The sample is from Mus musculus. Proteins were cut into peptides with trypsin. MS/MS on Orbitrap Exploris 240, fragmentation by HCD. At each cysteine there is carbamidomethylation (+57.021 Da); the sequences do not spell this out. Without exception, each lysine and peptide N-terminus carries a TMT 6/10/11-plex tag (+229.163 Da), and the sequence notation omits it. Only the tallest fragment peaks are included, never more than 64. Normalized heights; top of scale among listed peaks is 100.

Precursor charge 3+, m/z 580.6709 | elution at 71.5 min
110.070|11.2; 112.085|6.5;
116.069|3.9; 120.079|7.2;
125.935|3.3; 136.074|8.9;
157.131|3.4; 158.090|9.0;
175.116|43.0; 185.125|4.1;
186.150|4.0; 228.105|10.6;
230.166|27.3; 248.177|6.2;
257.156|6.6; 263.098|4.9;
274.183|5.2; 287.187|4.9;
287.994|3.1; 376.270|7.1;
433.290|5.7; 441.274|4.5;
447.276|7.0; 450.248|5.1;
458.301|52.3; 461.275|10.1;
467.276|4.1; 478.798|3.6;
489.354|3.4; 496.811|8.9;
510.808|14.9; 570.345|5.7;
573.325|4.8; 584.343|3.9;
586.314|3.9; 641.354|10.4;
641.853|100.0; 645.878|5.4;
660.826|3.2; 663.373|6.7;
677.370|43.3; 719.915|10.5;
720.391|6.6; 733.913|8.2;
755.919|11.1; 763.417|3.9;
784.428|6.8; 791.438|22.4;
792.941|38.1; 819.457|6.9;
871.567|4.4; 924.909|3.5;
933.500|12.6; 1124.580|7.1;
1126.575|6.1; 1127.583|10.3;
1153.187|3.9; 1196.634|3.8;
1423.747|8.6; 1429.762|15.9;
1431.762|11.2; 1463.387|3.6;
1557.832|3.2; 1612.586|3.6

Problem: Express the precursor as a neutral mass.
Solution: Neutral mass = 3 × (m/z − 1.00728) = 1738.991 Da.

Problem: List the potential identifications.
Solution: GYKNVFN[+0.9840]ALVR
Confidence: firm

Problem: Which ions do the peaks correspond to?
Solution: 641.853 [b7^2]; 458.301 [y4]; 677.370 [b8^2]; 175.116 [y1]; 230.166 [intact tag]; 510.808 [b5^2]; 933.500 [y8]; 461.275 [b4^2]; 158.090 [y1-NH3]; 136.074 [imm Y]; 733.913 [b9^2]; 120.079 [imm F]; 819.457 [y7]; 720.391 [y6]; 257.156 [y2-NH3]; 112.085 [imm R-NH3]; 645.878 [y9^2]; 274.183 [y2]; 450.248 [b2]; 263.098 [int(FN[+0.9840])]; 287.187 [b1]; 573.325 [y5]; 441.274 [y4-NH3]; 185.125 [int(AL)]; 584.343 [b6^2]; 157.131 [int(AL-CO)]